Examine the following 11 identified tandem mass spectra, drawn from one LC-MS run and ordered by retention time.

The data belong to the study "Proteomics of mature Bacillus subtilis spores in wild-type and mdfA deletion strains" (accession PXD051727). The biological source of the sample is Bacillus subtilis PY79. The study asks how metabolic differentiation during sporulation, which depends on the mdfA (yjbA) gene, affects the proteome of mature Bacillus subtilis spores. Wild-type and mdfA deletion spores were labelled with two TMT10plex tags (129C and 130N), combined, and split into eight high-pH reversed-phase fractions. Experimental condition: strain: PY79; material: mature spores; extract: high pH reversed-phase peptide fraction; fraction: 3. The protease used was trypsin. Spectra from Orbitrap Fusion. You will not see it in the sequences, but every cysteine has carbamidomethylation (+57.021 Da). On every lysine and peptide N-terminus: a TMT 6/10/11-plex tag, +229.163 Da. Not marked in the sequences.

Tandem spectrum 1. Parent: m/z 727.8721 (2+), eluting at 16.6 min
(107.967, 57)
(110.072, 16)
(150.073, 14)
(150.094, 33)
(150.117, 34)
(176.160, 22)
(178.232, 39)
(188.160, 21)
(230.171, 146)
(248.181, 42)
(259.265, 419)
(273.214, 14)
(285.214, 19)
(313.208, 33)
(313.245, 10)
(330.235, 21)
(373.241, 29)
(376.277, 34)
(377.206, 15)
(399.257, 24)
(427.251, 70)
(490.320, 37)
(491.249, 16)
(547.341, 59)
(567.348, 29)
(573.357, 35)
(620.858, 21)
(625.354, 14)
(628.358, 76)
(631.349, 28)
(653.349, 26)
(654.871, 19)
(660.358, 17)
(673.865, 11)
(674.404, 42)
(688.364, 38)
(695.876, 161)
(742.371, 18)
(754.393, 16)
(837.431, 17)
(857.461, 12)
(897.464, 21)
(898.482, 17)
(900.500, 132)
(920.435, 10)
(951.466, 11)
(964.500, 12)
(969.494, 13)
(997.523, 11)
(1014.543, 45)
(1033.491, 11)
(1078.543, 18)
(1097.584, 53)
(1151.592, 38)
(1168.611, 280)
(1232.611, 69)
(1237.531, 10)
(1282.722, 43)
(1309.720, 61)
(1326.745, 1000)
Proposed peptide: M(+15.99)NPETM(+15.99)NK
How sure: fairly confident
Formula: C54[13C]8H105N13[15N]2O20S2
Calculated mass: 1453.7311 Da
Explained intensity: 22%
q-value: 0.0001
Fragment matches:
695.876 prec-CH4SO^2
230.171 tag ion
900.500 y6-CH4SO
427.251 b2-CH4SO
1014.543 y7-CH4SO
674.404 y4-CH4SO
490.320 y2
573.357 y3-CH4SO
376.277 y1
653.349 b4-CH4SO
1078.543 y7
754.393 b5-CH4SO
491.249 b2
377.206 b1
964.500 y6

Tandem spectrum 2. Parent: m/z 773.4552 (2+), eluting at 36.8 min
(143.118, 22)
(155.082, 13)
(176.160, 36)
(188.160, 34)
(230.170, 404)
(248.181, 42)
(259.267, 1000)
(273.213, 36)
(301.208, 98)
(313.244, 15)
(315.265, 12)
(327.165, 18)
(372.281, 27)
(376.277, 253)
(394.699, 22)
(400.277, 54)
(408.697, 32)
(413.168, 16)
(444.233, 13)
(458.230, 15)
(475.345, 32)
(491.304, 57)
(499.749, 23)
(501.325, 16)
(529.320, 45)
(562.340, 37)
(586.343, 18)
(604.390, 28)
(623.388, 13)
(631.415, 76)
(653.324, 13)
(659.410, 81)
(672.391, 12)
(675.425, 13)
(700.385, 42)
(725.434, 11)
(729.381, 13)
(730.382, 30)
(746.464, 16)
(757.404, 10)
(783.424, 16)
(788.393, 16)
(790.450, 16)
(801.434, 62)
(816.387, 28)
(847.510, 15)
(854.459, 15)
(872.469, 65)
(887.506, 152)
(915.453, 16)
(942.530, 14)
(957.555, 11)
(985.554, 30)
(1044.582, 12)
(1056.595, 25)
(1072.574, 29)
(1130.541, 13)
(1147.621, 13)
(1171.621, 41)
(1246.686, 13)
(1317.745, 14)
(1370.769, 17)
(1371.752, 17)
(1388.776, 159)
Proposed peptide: AVEGNTALANK
How sure: confident
Formula: C61[13C]8H118N16[15N]2O21
Calculated mass: 1544.8928 Da
Explained intensity: 35%
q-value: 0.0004
Fragment matches:
230.170 tag ion
376.277 y1
301.208 b1
872.469 b7
801.434 b6
400.277 b2
529.320 b3
700.385 b5
273.213 a1
985.554 b8
372.281 a2
1056.595 b9
586.343 b4
783.424 b6-H2O
501.325 a3
854.459 b7-H2O
672.391 a5
957.555 a8

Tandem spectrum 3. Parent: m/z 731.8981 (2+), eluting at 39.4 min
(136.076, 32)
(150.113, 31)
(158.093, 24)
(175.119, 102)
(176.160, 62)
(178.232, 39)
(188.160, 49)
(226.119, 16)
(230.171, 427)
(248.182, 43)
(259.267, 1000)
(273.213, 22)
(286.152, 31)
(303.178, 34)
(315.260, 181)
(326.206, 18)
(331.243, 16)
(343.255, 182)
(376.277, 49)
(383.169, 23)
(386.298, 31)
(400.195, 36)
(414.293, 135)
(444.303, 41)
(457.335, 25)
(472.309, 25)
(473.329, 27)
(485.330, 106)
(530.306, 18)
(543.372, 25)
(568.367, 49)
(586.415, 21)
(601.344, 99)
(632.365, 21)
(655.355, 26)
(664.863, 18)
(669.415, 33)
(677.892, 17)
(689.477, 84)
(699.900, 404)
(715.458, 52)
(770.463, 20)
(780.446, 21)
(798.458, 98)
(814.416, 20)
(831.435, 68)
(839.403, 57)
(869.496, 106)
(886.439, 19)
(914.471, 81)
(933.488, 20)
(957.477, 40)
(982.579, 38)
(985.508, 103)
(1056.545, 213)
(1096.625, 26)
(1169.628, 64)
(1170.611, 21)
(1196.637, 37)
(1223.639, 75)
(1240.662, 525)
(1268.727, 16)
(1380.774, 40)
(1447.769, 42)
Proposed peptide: LAAM(+15.99)TEALNQR
How sure: confident
Formula: C58[13C]4H108N17[15N]O20S
Calculated mass: 1461.7813 Da
Explained intensity: 50%
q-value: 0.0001
Fragment matches:
230.171 tag ion
699.900 prec-CH4SO^2
1056.545 y10-CH4SO
343.255 b1
315.260 a1
414.293 b2
485.330 b3
869.496 b7-CH4SO
985.508 y9-CH4SO
175.119 y1
601.344 y5
798.458 b6-CH4SO
914.471 y8-CH4SO
831.435 y7
568.367 b4-CH4SO
982.579 b8-CH4SO
400.195 y3-NH3
303.178 y2
669.415 b5-CH4SO
386.298 a2
286.152 y2-NH3
1096.625 b9-CH4SO
457.335 a3
158.093 y1-NH3
632.365 b4
933.488 b7
814.416 y7-NH3
530.306 y4

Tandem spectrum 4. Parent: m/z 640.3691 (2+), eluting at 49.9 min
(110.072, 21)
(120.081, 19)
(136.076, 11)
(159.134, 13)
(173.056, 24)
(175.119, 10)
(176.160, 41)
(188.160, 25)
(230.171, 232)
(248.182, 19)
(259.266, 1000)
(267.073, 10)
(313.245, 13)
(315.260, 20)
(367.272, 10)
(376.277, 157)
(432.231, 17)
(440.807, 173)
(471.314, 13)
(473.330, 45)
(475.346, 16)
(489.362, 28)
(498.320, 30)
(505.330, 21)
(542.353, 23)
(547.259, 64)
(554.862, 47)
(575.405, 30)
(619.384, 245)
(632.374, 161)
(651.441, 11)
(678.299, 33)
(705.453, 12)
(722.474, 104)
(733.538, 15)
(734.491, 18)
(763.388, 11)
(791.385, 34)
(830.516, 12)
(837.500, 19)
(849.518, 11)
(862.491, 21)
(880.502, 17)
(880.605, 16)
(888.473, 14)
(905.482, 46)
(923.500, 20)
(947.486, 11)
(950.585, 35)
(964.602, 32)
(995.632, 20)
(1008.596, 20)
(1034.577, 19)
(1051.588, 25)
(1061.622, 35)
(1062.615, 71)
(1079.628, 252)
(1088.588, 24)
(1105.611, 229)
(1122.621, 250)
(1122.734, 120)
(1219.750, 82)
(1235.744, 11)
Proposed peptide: SDDMIIK
How sure: fairly confident
Formula: C50[13C]8H100N10[15N]2O17S
Calculated mass: 1278.7259 Da
Explained intensity: 14%
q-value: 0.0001
Fragment matches:
230.171 tag ion
376.277 y1
547.259 b3
791.385 b5
678.299 b4
489.362 y2
432.231 b2
763.388 a5

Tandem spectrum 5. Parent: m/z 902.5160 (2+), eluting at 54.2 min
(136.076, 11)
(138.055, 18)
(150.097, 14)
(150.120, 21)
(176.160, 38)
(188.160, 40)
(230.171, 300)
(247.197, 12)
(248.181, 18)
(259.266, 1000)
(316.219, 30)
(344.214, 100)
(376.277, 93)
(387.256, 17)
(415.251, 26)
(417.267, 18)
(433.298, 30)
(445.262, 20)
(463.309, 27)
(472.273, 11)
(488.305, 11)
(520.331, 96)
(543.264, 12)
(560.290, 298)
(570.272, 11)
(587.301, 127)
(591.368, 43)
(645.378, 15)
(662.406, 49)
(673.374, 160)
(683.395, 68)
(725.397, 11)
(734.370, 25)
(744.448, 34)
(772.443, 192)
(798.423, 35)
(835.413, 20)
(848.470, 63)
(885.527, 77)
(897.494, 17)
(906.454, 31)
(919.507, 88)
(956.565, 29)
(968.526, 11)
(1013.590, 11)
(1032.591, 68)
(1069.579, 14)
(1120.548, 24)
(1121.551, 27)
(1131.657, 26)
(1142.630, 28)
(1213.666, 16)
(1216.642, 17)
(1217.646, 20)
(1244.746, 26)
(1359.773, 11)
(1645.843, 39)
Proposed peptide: NTDLVIAGEAAGSK
How sure: confident
Formula: C72[13C]8H136N18[15N]2O26
Calculated mass: 1803.0144 Da
Explained intensity: 52%
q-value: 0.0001
Fragment matches:
230.171 tag ion
560.290 b3
772.443 b5
673.374 b4
344.214 b1
520.331 y3
376.277 y1
919.507 y8
885.527 b6
1032.591 y9
848.470 y7
662.406 y5
591.368 y4
744.448 a5
316.219 a1
956.565 b7
1142.630 b9
463.309 y2
1244.746 y11
1131.657 y10
445.262 b2
417.267 a2
1213.666 b10
645.378 y5-NH3
543.264 b3-NH3
1359.773 y12
1013.590 b8
Likely also present: NAGDFTAVDYSGK, 2+, precursor 901.97. Ions: b2 415.251, y2 433.298, b3 472.273, b4 587.301, y4 683.395, b5 734.370, y5 798.423, b6 835.413, y6 897.494, b7 906.454, y7 968.526, y8 1069.579, b9 1120.548, y9 1216.642

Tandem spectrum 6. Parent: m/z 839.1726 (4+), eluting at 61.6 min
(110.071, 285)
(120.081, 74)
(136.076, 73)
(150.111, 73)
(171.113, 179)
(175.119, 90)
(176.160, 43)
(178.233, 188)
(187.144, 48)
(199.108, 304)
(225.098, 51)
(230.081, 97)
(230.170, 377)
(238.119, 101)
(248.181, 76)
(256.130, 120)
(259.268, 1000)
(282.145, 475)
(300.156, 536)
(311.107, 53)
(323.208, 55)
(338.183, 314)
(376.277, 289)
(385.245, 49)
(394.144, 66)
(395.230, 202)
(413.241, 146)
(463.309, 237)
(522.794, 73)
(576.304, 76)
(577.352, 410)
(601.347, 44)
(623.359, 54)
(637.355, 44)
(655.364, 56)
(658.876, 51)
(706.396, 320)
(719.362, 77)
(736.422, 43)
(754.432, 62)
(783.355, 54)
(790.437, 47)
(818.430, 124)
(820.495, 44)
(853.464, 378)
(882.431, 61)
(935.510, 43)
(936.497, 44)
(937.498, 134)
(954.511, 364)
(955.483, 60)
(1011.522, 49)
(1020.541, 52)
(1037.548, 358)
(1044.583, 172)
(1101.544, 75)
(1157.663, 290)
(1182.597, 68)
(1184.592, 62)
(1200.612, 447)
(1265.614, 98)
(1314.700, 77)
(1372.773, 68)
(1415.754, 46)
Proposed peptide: GM(+15.99)M(+15.99)TTVHSYTNDQQILDLPHKDYR
How sure: fairly confident
Formula: C139[13C]8H231N37[15N]2O46S2
Calculated mass: 3352.6586 Da
Explained intensity: 21%
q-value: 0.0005
Fragment matches:
230.170 tag ion
338.183 y2
1157.663 y7
110.071 immonium H
1044.583 y6
818.430 b6-CH4SO
175.119 y1
719.362 b5-CH4SO
136.076 immonium Y
522.794 y6^2
882.431 b6
955.483 b7-CH4SO
783.355 b5
935.510 y13^2

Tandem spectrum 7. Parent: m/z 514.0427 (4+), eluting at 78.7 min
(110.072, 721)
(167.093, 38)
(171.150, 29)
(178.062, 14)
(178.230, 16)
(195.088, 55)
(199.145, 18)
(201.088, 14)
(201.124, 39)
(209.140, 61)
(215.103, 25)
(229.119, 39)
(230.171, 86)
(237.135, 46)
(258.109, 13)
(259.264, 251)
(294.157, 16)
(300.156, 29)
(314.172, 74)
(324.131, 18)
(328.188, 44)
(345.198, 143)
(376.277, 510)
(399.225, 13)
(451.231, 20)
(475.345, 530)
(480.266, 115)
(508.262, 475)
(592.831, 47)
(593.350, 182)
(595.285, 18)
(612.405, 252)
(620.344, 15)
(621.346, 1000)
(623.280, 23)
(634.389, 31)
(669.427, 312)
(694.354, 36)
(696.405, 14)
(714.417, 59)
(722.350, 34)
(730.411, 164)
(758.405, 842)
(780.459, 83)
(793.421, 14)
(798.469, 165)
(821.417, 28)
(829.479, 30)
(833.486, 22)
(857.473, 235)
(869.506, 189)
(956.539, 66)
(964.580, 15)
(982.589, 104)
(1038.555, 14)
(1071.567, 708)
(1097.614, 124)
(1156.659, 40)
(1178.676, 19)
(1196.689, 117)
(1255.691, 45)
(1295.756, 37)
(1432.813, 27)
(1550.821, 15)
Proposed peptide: DYIHVVDLAEGHVK
How sure: confident
Formula: C88[13C]8H151N21[15N]2O26
Calculated mass: 2052.1410 Da
Explained intensity: 93%
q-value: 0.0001
Fragment matches:
621.346 b3
758.405 b4
110.072 immonium H
1071.567 b7
475.345 y2
376.277 y1
508.262 b2
669.427 y4
612.405 y3
857.473 b5
869.506 y6
593.350 a3
798.469 y5
730.411 a4
345.198 b1
1097.614 y8
1196.689 y9
480.266 a2
982.589 y7
230.171 tag ion
780.459 y5-H2O
314.172 internal-VVD
956.539 b6
209.140 internal-HV-CO
195.088 internal-GH
592.831 b8^2
237.135 internal-HV
1255.691 b9
328.188 internal-VDL
201.124 internal-DL-CO
229.119 internal-DL
167.093 internal-GH-CO
1295.756 y10
829.479 a5
171.150 internal-VV-CO
300.156 internal-DLA
1432.813 y11
215.103 internal-VD
451.231 internal-HVVD
1178.676 y9-H2O
324.131 internal-EGH
199.145 internal-VV
294.157 internal-GHV
964.580 y7-H2O
201.088 internal-AE
399.225 internal-VDLA
258.109 internal-AEG

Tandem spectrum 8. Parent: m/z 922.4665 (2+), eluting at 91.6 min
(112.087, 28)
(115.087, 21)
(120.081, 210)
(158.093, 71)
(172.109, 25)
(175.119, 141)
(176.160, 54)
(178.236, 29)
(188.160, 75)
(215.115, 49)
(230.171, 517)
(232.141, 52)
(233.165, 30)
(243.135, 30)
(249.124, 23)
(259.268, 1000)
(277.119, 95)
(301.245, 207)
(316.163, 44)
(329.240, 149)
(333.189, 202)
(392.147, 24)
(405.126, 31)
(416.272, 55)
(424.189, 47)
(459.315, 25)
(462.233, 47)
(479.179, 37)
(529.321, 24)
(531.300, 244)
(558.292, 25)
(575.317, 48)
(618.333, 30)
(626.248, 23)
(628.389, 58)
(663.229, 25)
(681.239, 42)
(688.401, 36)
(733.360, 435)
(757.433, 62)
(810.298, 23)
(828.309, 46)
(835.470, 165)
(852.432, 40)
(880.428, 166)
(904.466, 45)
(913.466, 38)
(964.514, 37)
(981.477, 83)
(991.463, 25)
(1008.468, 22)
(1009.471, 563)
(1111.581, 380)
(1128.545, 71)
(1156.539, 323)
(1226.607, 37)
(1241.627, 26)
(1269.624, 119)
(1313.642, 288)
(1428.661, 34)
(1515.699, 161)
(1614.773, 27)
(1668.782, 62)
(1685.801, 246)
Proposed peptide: VSDSDFEFILETGR
How sure: confident
Formula: C79[13C]4H127N18[15N]O28
Calculated mass: 1842.9202 Da
Explained intensity: 73%
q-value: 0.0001
Fragment matches:
1009.471 b7
230.171 tag ion
733.360 b5
1111.581 y9
1156.539 b8
1313.642 y11
531.300 b3
120.081 immonium F
301.245 a1
333.189 y3
880.428 b6
835.470 y7
1515.699 y13
329.240 b1
175.119 y1
1269.624 b9
277.119 internal-FE
981.477 a7
1128.545 a8
158.093 y1-NH3
416.272 b2
232.141 y2
215.115 y2-NH3
575.317 y5
424.189 internal-FEF
462.233 y4
316.163 y3-NH3
852.432 a6
913.466 prec-H2O^2
964.514 y8
479.179 internal-SDFE
1226.607 y10
688.401 y6
1428.661 y12
405.126 internal-SDSD
618.333 b4
243.135 internal-LE
112.087 immonium R-NH3
1241.627 a9
558.292 y5-NH3
991.463 b7-H2O
392.147 internal-DFE
249.124 internal-FE-CO
Likely also present: IDAVEM(+15.99)LM(+15.99)PALQQAETWQESGR, 3+, precursor 922.12. Ions: b3 529.321, b4 628.389, b5 757.433, b6 904.466

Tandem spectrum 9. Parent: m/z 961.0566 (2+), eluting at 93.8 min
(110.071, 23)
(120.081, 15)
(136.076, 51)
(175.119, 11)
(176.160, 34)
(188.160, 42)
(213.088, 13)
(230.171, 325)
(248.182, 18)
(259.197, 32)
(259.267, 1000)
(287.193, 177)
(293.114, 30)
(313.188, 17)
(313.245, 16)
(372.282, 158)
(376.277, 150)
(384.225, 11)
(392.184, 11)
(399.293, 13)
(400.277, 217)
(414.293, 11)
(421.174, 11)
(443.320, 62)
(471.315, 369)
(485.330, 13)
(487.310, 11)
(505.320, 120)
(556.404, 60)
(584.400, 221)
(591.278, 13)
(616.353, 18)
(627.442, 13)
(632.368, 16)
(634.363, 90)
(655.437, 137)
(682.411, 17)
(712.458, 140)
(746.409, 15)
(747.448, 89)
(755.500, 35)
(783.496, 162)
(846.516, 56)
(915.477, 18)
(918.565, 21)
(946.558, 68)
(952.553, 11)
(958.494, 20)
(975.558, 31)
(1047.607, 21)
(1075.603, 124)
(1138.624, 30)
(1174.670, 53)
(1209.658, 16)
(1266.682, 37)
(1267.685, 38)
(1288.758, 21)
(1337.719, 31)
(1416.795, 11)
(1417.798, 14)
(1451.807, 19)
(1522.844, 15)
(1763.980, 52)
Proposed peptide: GIALAGAYEVLEEK
How sure: confident
Formula: C82[13C]8H147N17[15N]2O26
Calculated mass: 1920.0974 Da
Explained intensity: 70%
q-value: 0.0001
Fragment matches:
471.315 b3
230.171 tag ion
584.400 b4
400.277 b2
287.193 b1
783.496 b7
372.282 a2
376.277 y1
712.458 b6
655.437 b5
1075.603 b9
505.320 y2
634.363 y3
747.448 y4
946.558 b8
443.320 a3
556.404 a4
846.516 y5
1174.670 b10
136.076 immonium Y
1267.685 y9+i
1266.682 y9
755.500 a7
259.197 a1
1337.719 y10
975.558 y6
1138.624 y7
293.114 internal-YE
918.565 a8
1047.607 a9
616.353 y3-H2O
313.188 internal-ALAG
1209.658 y8
1417.798 b12+i
627.442 a5
487.310 y2-H2O
1416.795 b12
392.184 internal-YEV
952.553 prec-NH3^2
421.174 internal-GAYE

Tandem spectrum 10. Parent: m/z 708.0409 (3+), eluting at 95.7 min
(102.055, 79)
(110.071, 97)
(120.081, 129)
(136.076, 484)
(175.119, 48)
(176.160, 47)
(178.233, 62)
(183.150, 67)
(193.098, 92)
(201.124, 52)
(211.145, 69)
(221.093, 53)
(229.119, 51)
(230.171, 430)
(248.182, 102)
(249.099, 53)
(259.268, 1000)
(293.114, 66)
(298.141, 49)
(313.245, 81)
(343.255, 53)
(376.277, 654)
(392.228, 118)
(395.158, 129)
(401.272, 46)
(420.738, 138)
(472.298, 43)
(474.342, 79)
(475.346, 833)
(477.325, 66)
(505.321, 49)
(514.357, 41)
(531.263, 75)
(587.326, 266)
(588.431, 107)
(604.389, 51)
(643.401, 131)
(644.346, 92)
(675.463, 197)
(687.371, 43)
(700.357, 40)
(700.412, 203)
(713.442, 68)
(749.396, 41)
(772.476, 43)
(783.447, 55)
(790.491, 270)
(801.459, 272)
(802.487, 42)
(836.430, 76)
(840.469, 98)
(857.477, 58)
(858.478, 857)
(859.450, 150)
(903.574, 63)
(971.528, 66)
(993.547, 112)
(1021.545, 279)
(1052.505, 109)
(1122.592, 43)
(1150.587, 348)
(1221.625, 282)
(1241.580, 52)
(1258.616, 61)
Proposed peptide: EGDLVDIVSESGGEFLAR
How sure: fairly confident
Formula: C89[13C]4H149N22[15N]O33
Calculated mass: 2121.0793 Da
Explained intensity: 11%
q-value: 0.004
Fragment matches:
230.171 tag ion
120.081 immonium F
1052.505 y10
644.346 b4
102.055 immonium E
836.430 y8
531.263 b3
971.528 b7
175.119 y1
749.396 y7

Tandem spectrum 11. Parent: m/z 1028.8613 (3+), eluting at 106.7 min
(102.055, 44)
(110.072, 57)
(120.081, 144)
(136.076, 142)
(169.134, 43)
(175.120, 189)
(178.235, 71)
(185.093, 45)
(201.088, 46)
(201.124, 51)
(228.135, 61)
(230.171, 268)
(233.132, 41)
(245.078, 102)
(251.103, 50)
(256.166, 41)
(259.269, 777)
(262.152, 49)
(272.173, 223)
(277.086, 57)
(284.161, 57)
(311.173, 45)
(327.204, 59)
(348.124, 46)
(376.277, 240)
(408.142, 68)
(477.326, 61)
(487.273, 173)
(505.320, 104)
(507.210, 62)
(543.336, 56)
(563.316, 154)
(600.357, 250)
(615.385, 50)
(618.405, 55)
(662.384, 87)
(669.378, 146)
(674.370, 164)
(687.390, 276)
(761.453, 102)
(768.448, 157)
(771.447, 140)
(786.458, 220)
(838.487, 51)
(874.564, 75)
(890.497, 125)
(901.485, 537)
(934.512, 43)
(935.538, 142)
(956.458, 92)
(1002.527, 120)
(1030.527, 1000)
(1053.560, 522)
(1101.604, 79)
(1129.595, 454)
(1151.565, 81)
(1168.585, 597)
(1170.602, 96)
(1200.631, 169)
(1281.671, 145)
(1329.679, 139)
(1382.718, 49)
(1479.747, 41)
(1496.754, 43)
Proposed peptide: GAEISVDEVAEM(+15.99)LNTINYEVVSTLSR
How sure: confident
Formula: C129[13C]4H219N32[15N]O48S
Calculated mass: 3083.5536 Da
Explained intensity: 58%
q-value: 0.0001
Fragment matches:
1030.527 b8
901.485 b7
1053.560 y9
1129.595 b9
687.390 b5
230.171 tag ion
600.357 b4
786.458 b6
175.120 y1
487.273 b3
1200.631 b10
768.448 b6-H2O
563.316 y5
669.378 b5-H2O
136.076 immonium Y
1329.679 b11
890.497 y8
1002.527 a8
761.453 y7
245.078 internal-DE
662.384 y6
1101.604 a9
228.135 internal-LN
277.086 internal-EM(+15.99)
201.124 internal-IS
262.152 y2
348.124 internal-AEM(+15.99)
201.088 internal-AE
102.055 immonium E